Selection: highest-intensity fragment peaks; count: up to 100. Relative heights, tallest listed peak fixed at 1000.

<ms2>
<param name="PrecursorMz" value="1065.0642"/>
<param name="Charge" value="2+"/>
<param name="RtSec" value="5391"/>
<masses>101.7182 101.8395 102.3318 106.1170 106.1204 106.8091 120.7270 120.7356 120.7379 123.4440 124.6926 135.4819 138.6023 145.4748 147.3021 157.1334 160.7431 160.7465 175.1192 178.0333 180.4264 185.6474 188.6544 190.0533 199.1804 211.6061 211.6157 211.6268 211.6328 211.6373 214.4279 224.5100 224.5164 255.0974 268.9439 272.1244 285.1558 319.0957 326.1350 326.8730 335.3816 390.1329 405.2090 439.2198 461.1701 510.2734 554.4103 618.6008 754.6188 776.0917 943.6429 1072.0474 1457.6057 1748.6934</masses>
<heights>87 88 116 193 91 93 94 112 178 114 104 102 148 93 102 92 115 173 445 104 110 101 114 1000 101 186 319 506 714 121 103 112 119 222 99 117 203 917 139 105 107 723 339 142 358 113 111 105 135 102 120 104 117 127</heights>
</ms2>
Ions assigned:
175.12	y(1)
190.05	b(1)
255.10	b(2)-64
272.12	int(EAA)
285.16	int(ING)
319.10	b(2)
326.14	b(3)-64
390.13	b(3)
405.21	y(3)
461.17	b(4)
Possible sequences:
* (ac)-M(ox)EAAILDIINGILAIDTER (0.90)
Precursor error: +2.5 ppm; Share of listed intensity explained: 41%; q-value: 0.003; Precursor neutral mass: 2128.114 Da; Stretches of unproven order: I5-D16, T17-E18

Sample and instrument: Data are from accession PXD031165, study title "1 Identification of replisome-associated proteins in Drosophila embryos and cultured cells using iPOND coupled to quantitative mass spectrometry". The sample analysed here came from Drosophila melanogaster. The sample: material: whole embryos; time: 3-5 h after egg laying (post-MZT); extract: iPOND streptavidin pull-down of EdU-labelled nascent chromatin; multiplexed conditions: EdU pulse and thymidine chase replicates. Protein digestion was performed with trypsin. Precursor fragmentation: HCD.